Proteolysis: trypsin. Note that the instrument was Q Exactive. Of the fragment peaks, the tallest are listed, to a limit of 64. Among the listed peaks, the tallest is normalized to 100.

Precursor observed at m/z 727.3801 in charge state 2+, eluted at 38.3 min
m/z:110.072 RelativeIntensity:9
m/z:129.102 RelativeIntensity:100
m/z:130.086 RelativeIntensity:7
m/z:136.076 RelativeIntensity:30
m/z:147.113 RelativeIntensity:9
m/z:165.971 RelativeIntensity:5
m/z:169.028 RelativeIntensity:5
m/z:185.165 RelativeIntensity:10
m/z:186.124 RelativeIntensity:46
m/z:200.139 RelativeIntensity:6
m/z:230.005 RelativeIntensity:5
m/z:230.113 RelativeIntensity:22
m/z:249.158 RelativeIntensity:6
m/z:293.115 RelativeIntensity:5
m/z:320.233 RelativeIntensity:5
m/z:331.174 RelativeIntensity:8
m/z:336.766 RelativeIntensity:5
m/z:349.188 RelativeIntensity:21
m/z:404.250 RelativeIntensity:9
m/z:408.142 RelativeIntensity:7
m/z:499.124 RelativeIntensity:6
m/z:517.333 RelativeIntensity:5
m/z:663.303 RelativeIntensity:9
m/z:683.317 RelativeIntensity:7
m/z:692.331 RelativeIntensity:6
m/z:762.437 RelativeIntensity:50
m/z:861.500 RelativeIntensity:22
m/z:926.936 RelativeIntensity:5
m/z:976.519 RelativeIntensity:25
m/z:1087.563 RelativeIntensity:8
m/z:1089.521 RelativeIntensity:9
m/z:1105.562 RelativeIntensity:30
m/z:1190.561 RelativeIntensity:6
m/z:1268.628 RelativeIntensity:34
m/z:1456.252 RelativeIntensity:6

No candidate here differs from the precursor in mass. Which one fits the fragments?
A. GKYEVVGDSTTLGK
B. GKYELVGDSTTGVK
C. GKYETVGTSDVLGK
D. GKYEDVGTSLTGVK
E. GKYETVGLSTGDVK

D
Matched b and y ions per candidate: 6 for A, 7 for B, 6 for C, 11 for D and 6 for E.

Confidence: 99%
Fragment ions:
  129.102 y1-18
  130.086 y1-17
  136.076 imm(Y)
  147.113 y1
  186.124 b2
  293.115 int. YE
  331.174 b3-18
  349.188 b3
  404.250 y4
  408.142 int. YED
  517.333 y5
  692.331 b6
  762.437 y8
  861.500 y9
  976.519 y10
  1087.563 y11-18
  1105.562 y11
  1190.561 b12-18
  1268.628 y12